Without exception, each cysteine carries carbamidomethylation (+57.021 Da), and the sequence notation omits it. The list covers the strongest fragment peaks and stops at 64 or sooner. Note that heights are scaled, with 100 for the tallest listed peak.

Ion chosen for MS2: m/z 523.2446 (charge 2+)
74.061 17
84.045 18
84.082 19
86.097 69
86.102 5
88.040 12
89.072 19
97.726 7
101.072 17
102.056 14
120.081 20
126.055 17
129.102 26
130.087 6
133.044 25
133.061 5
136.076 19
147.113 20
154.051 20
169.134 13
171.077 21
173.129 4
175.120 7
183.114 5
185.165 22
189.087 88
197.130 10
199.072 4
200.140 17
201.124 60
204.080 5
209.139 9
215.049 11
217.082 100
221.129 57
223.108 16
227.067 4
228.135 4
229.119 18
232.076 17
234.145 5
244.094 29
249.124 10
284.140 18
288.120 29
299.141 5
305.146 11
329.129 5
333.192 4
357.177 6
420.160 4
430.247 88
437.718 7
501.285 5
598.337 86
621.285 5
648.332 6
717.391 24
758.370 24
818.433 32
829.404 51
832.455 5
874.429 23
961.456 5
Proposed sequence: SEACPAPWK
Certainty: firm
Other contenders: none
Monoisotopic mass: 1044.4699 Da | Mass error: +4.6 ppm | Cleavages seen: 7 of 8 | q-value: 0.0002 | Taxon: Nematostella vectensis
Ion assignments: {"imm. E-H2O": 84.045, "imm. K-NH3": 84.082, "imm. E": 102.056, "y(1)-H2O": 129.102, "y(1)-NH3": 130.087, "imm. C(cam)": 133.044, "y(1)": 147.113, "a(2)": 189.087, "b(2)-H2O": 199.072, "b(2)": 217.082, "b(3)": 288.120, "int. ACP": 329.129, "y(2)": 333.192, "y(3)": 430.247, "y(4)": 501.285, "y(5)": 598.337, "y(6)": 758.370, "y(7)": 829.404}

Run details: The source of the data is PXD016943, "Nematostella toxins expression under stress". The origin of the sample is Nematostella vectensis. The sample: material: whole polyps (3 females pooled); strain: North Carolina population; treatment: control (20 °C, normal conditions). The protease here was trypsin. MS instrument: Q Exactive | fragmentation: HCD.